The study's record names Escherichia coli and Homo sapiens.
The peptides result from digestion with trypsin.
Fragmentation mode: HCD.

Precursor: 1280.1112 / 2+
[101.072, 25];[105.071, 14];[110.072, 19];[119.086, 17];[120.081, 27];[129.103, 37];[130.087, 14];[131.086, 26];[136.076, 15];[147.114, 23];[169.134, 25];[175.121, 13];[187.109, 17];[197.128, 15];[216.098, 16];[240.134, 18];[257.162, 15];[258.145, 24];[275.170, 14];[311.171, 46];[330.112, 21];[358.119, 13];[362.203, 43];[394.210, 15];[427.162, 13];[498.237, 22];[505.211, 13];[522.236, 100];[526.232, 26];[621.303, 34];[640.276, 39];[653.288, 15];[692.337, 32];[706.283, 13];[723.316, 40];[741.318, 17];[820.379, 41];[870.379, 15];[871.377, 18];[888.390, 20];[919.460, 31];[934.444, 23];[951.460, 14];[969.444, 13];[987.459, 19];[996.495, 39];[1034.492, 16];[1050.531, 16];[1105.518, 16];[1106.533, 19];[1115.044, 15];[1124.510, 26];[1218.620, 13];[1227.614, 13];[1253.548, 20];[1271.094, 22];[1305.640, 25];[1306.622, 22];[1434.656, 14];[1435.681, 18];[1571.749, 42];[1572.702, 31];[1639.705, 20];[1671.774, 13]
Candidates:
#1 C[+57.0215]K[+42.0106]PVNTFVHESLADVQAVC[+57.0215]SQK [likely]
#2 [+42.0106]-C[+57.0215]KPVNTFVHESLADVQAVC[+57.0215]SQK [unlikely]
Precursor neutral mass: 2558.208 Da
Matched peaks, taking the likeliest candidate: 101.072: imm. Q, 110.072: imm. H, 120.081: imm. F, 129.103: y1-H2O, 130.087: y1-NH3, 147.114: y1, 257.162: y2-H2O, 258.145: y2-NH3, 275.170: y2, 311.171: int(PVN), 362.203: y3, 505.211: y4-NH3, 522.236: y4, 621.303: y5, 692.337: y6, 919.460: y8, 934.444: b16^2, 951.460: y17-NH3^2, 1034.492: y9, 1105.518: y10, 1106.533: y20-NH3^2, 1115.044: y20^2, 1218.620: y11, 1271.094: precursor-H2O^2, 1305.640: y12, 1571.749: y14